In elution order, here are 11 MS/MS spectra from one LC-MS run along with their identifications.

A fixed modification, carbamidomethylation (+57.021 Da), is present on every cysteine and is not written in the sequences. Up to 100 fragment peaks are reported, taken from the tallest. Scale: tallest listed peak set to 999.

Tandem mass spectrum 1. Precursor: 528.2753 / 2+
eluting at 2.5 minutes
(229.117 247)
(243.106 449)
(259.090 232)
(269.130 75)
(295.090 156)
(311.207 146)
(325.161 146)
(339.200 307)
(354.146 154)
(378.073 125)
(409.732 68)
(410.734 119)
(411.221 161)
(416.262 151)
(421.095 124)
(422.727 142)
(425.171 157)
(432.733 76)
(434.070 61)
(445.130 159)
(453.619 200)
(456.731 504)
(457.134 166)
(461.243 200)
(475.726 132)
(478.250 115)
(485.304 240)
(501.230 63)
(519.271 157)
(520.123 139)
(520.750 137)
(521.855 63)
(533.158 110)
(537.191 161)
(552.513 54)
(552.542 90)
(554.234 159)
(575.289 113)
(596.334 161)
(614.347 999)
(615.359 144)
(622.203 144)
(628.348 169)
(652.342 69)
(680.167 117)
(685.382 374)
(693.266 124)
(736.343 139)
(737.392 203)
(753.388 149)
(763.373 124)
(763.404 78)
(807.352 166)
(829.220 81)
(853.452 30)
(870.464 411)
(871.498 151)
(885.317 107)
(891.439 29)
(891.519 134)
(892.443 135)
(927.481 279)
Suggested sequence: QGGQAEPLQK
How sure: near certain
Alternative assignments: nothing close
Bonds covered: 6 of 9
Organism: Bos taurus
What each peak is: 485.304 y4, 614.347 y5, 685.382 y6, 870.464 y8, 927.481 y9, 243.106 b3, 596.334 y5-H2O, 425.171 b5-NH3, 763.373 b8-H2O, 519.271 parent-H2O²⁺, 339.200 int(PLQ), 411.221 int(AEPL)

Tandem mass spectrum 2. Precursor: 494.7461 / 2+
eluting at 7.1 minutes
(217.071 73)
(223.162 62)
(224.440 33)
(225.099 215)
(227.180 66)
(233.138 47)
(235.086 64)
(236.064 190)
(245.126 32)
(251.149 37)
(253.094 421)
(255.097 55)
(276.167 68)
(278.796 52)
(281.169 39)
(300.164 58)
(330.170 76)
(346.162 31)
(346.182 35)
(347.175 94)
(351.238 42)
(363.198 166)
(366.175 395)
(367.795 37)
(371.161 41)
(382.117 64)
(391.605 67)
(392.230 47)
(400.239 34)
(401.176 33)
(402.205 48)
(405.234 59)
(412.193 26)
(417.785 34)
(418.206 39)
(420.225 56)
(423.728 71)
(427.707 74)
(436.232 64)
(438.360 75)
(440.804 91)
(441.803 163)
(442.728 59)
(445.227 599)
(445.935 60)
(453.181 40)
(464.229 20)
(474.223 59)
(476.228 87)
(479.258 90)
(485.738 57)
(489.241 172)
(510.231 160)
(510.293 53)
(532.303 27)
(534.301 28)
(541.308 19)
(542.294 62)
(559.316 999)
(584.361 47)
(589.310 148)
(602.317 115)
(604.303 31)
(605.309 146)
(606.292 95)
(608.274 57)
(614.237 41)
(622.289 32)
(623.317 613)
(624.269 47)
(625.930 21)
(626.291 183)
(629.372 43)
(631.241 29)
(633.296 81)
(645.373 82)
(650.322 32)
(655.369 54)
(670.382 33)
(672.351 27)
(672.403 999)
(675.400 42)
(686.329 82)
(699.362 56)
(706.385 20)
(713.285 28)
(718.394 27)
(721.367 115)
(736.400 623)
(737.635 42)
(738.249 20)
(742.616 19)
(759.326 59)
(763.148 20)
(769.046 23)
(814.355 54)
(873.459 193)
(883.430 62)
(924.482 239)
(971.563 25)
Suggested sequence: DHLLM(ox)STR
How sure: near certain
Alternative assignments: nothing close
Bonds covered: 6 of 7
Organism: Bos taurus
What each peak is: 276.167 y2, 363.198 y3, 510.231 y4, 623.317 y5, 736.400 y6, 873.459 y7, 253.094 b2, 366.175 b3, 479.258 b4, 626.291 b5, 559.316 y5-CH4SO, 605.309 y5-H2O, 606.292 y5-NH3, 672.403 y6-CH4SO, 718.394 y6-H2O, 235.086 b2-H2O, 225.099 a2, 485.738 parent-H2O²⁺

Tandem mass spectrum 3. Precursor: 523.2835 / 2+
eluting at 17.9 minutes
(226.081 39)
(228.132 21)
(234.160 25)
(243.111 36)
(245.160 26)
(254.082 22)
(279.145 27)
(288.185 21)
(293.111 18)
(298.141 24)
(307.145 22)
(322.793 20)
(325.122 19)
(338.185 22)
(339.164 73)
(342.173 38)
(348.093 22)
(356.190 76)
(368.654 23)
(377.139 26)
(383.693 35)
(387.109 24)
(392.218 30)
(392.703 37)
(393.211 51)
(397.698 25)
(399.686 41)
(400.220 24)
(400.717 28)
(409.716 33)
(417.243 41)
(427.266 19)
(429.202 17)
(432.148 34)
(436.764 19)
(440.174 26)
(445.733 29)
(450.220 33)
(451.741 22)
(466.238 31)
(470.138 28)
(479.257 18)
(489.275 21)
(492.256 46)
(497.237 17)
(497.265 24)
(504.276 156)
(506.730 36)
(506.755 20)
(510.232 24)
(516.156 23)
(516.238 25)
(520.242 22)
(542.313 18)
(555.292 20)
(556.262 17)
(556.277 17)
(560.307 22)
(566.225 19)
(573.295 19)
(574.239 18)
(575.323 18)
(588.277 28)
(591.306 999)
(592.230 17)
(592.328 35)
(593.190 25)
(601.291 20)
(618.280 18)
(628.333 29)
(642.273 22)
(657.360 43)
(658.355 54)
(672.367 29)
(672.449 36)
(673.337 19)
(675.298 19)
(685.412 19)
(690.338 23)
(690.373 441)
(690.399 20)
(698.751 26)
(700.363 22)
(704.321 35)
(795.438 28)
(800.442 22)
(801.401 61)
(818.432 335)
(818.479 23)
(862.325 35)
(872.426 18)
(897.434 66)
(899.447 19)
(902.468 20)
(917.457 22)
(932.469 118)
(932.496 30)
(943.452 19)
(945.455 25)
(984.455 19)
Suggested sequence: LNQVSSEIR
How sure: near certain
Alternative assignments: nothing close
Bonds covered: 6 of 8
Organism: Bos taurus
What each peak is: 417.243 y3, 504.276 y4, 591.306 y5, 690.373 y6, 818.432 y7, 409.716 y7²⁺, 932.469 y8, 228.132 b2, 356.190 b3, 400.220 y3-NH3, 573.295 y5-H2O, 672.367 y6-H2O, 801.401 y7-NH3, 400.717 y7-H2O²⁺, 339.164 b3-NH3, 342.173 int(NQV), 429.202 int(NQVS)

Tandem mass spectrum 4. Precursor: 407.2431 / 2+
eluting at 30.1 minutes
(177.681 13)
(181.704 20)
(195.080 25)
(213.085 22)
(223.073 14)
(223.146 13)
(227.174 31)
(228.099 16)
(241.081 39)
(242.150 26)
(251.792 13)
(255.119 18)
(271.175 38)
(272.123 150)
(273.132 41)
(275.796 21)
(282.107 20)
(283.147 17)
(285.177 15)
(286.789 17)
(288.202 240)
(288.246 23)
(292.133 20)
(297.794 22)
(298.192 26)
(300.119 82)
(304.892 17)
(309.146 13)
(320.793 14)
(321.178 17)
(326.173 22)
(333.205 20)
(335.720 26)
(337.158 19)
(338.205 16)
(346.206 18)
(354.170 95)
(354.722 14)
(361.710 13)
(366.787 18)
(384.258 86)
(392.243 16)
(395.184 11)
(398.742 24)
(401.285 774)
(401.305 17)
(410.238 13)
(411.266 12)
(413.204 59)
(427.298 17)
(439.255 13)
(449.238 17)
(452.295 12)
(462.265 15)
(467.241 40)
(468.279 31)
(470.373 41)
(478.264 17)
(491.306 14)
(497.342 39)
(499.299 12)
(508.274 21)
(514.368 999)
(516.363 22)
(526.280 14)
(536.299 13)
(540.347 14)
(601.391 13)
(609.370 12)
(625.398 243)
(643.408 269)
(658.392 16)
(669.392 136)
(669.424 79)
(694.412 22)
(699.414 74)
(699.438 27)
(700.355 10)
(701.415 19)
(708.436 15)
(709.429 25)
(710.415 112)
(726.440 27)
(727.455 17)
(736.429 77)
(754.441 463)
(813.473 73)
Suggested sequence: DPSLLLR
How sure: very likely
Alternative assignments: nothing close
Bonds covered: 4 of 6
What each peak is: 288.202 y2, 401.285 y3, 514.368 y4, 601.391 y5, 213.085 b2, 300.119 b3, 413.204 b4, 526.280 b5, 271.175 y2-NH3, 384.258 y3-NH3, 497.342 y4-NH3, 195.080 b2-H2O, 282.107 b3-H2O, 395.184 b4-H2O, 508.274 b5-H2O, 272.123 a3, 813.473 parent, 227.174 int(LL)

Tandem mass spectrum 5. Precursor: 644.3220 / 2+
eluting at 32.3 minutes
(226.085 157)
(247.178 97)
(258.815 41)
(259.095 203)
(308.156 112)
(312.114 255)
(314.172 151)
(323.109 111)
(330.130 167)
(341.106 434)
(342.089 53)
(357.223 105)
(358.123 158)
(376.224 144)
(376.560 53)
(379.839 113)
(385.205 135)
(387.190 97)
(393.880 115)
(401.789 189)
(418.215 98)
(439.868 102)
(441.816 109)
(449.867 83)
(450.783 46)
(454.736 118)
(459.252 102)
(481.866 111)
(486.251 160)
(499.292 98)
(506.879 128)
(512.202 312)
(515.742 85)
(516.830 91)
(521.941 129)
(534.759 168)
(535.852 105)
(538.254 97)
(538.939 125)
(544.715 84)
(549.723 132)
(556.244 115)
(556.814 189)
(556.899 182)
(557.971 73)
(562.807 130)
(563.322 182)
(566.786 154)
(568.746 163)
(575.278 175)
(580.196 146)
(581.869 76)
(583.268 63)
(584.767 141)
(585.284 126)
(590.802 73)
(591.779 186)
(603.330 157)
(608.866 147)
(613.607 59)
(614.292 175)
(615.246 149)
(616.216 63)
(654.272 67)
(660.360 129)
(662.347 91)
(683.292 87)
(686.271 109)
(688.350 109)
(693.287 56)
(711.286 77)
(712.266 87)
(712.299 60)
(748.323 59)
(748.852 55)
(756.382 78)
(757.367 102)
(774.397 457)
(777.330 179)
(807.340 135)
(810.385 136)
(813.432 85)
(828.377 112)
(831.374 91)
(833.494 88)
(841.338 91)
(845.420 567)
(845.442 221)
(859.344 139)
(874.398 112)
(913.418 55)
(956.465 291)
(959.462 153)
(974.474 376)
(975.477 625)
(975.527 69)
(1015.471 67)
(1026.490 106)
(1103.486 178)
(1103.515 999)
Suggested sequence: ALEEANGDLEVK
How sure: near certain
Alternative assignments: nothing close
Bonds covered: 7 of 11
Organism: Bos taurus
What each peak is: 603.330 y5, 660.360 y6, 774.397 y7, 845.442 y8, 974.474 y9, 1103.515 y10, 314.172 b3, 913.418 b9, 756.382 y7-H2O, 757.367 y7-NH3, 956.465 y9-H2O, 330.130 int(EEA)

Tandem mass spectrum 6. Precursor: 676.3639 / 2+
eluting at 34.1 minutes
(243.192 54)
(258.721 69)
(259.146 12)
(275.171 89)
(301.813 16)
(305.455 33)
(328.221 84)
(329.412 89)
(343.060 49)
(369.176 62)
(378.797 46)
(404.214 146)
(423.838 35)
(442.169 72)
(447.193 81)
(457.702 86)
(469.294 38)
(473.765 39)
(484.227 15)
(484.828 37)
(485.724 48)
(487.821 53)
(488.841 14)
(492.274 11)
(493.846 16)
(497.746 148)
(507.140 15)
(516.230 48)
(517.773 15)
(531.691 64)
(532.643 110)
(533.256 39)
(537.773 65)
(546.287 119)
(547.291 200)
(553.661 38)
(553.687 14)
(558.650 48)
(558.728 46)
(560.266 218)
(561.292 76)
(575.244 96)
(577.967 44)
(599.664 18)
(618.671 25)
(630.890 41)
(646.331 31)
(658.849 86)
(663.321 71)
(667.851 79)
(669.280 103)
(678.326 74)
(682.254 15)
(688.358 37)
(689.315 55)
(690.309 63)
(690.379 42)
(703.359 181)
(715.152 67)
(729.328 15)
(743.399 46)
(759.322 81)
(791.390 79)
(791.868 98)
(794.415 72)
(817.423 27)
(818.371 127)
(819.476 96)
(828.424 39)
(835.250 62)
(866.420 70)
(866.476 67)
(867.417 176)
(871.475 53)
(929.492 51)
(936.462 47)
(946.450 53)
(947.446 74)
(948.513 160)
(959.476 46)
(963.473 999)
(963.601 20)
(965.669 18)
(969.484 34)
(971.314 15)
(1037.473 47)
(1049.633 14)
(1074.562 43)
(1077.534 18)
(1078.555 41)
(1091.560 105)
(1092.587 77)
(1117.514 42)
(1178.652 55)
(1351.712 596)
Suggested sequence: FLKPYGLEEQK
How sure: near certain
Alternative assignments: nothing close
Bonds covered: 8 of 10
Organism: Bos taurus
What each peak is: 275.171 y2, 404.214 y3, 533.256 y4, 646.331 y5, 703.359 y6, 866.420 y7, 963.473 y8, 1091.560 y9, 546.287 y9²⁺, 819.476 b7, 948.513 b8, 516.230 y4-NH3, 946.450 y8-NH3, 537.773 y9-NH3²⁺, 667.851 parent-NH3²⁺, 1351.712 parent, 560.266 int(PYGLE), 689.315 int(PYGLEE)

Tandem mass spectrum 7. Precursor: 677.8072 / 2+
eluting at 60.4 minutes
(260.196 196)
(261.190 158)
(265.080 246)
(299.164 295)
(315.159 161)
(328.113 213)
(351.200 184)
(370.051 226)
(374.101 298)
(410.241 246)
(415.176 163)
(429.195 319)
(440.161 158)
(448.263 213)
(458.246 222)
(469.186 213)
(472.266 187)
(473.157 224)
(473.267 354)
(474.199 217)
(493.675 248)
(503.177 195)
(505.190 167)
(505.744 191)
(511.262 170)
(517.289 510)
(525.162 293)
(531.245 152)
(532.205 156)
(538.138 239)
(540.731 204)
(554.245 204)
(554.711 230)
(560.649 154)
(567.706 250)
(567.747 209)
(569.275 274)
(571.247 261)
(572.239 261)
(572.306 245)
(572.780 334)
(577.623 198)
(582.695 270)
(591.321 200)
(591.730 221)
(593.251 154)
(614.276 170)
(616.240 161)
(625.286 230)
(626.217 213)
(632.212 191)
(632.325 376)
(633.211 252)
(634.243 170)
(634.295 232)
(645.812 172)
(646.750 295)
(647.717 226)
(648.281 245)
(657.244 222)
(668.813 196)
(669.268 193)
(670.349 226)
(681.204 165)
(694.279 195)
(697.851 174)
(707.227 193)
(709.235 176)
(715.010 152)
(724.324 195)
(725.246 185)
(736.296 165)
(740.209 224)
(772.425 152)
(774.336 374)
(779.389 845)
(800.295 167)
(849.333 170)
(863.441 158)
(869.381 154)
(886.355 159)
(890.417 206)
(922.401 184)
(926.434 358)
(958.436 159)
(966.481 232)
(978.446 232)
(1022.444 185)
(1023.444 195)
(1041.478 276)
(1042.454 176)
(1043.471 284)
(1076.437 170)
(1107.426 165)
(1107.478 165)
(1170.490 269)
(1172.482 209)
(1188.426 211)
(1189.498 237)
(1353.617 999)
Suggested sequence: ALEDM(ox)FDALEGK
How sure: very likely
Alternative assignments: nothing close
Bonds covered: 5 of 11
Organism: Bos taurus
What each peak is: 632.325 y6, 779.389 y7, 1170.490 y10, 429.195 b4, 1022.444 b9, 1023.444 y9-H2O, 645.812 parent-CH4SO²⁺

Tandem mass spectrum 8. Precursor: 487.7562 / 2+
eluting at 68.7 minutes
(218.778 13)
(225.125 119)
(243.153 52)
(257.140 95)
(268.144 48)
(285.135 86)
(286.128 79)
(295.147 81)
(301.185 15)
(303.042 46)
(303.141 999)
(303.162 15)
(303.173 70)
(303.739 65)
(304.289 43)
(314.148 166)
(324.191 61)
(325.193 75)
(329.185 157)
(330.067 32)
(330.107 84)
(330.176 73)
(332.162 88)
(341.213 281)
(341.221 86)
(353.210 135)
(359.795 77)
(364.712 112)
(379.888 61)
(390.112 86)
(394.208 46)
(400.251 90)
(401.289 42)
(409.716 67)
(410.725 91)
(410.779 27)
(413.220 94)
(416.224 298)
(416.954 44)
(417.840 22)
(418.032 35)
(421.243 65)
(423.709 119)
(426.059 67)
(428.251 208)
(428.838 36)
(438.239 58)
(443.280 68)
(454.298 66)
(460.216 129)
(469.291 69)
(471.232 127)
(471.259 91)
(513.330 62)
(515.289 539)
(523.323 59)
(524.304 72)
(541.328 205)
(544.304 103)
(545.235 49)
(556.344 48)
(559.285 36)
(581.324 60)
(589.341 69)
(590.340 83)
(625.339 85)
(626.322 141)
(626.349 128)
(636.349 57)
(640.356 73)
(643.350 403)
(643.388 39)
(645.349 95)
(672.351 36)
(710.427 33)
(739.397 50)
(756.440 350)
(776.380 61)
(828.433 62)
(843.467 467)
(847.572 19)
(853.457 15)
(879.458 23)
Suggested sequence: MSLKNEPR
How sure: very likely
Alternative assignments: nothing close
Bonds covered: 3 of 7
Organism: Bos taurus
What each peak is: 643.350 y5, 756.440 y6, 843.467 y7, 332.162 b3, 625.339 y5-H2O, 626.322 y5-NH3, 739.397 y6-NH3, 314.148 b3-H2O

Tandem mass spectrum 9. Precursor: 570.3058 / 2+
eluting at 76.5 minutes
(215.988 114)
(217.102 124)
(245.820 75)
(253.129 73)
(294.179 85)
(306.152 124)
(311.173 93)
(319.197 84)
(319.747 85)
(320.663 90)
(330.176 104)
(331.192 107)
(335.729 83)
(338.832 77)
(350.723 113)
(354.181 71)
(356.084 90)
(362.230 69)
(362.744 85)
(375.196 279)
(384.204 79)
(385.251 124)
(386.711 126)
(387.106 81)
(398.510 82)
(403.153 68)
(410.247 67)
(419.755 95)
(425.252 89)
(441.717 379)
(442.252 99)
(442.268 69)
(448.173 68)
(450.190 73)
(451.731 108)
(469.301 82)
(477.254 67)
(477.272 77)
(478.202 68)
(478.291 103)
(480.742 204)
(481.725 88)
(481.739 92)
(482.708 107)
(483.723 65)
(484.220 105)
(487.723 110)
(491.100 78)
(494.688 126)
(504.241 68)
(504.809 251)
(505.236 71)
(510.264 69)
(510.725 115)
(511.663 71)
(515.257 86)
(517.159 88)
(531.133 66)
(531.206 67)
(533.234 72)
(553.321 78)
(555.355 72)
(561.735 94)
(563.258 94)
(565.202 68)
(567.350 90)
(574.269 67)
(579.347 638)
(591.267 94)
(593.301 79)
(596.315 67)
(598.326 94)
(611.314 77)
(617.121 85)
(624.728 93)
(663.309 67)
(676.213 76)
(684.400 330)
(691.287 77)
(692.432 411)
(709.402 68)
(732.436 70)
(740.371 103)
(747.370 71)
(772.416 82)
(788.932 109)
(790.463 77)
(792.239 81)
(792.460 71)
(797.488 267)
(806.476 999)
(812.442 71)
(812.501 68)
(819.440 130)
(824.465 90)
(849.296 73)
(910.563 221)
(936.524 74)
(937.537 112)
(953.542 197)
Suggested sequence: DAFNIFLTAK
How sure: near certain
Alternative assignments: nothing close
Bonds covered: 5 of 9
Organism: Bos taurus
What each peak is: 319.197 y3, 579.347 y5, 692.432 y6, 806.476 y7, 953.542 y8, 477.272 y8²⁺, 936.524 y8-NH3

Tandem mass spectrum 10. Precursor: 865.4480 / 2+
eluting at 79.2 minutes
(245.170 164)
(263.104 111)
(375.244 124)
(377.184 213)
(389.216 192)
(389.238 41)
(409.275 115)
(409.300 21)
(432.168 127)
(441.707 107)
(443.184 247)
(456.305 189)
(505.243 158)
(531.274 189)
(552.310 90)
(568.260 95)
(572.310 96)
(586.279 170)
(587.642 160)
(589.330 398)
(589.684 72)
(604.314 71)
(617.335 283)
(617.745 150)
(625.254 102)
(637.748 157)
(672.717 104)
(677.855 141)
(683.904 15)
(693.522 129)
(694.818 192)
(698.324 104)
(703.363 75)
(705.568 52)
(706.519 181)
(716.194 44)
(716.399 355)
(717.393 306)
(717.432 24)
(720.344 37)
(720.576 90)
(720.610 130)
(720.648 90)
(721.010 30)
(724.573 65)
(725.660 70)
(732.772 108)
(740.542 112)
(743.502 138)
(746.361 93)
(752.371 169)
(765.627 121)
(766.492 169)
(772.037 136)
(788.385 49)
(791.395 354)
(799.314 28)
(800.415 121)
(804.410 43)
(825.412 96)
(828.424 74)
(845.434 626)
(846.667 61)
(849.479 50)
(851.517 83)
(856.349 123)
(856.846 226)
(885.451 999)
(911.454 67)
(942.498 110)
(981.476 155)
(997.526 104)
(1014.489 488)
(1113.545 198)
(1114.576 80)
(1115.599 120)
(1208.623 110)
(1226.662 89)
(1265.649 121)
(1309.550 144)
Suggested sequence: DFLQLVEPGGGGANSLR
How sure: near certain
Alternative assignments: nothing close
Bonds covered: 8 of 16
Organism: Bos taurus
What each peak is: 885.451 y10, 1014.489 y11, 1226.662 y13, 677.855 y14²⁺, 263.104 b2, 617.335 b5, 716.399 b6, 845.434 b7, 942.498 b8, 1113.545 b11, 1208.623 y13-H2O, 828.424 b7-NH3, 589.330 a5, 389.216 int(FLQ)

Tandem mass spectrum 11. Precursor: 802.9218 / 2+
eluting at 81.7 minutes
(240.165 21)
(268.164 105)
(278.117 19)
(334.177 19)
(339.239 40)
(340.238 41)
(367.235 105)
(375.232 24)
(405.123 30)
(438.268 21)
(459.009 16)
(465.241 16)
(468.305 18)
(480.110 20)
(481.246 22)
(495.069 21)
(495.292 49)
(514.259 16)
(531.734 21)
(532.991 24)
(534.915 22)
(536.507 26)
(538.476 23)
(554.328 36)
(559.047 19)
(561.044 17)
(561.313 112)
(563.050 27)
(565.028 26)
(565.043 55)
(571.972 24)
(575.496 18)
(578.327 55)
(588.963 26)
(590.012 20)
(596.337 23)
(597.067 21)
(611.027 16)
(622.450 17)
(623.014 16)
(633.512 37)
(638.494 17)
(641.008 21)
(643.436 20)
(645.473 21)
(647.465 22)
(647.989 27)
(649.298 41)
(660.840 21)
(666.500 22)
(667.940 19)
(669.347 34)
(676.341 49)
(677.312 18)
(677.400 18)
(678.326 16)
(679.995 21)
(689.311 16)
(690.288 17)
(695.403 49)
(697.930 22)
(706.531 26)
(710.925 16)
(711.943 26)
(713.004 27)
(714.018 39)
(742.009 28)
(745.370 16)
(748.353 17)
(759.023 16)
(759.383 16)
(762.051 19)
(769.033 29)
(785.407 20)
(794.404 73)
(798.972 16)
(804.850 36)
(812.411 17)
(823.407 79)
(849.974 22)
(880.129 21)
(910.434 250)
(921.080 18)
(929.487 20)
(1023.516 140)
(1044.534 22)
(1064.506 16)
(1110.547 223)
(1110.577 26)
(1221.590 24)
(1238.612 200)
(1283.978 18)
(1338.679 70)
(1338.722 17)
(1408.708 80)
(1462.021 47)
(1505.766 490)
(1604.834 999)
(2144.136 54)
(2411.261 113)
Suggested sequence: VPAVQSLSFDWISR
How sure: near certain
Alternative assignments: nothing close
Bonds covered: 11 of 13
Organism: Bos taurus
What each peak is: 375.232 y3, 561.313 y4, 676.341 y5, 823.407 y6, 910.434 y7, 1023.516 y8, 1110.547 y9, 1238.612 y10, 669.347 y11²⁺, 1408.708 y12, 1505.766 y13, 268.164 b3, 367.235 b4, 495.292 b5, 695.403 b7, 1044.534 b10, 1221.590 y10-NH3, 660.840 y11-NH3²⁺, 677.400 b7-H2O, 339.239 a4, 794.404 parent-NH3²⁺, 1604.834 parent, 596.337 int(PAVQSL)

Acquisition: This sample is of Bos taurus origin. The enzyme used for digestion was trypsin. Source instrument: timsTOF Pro.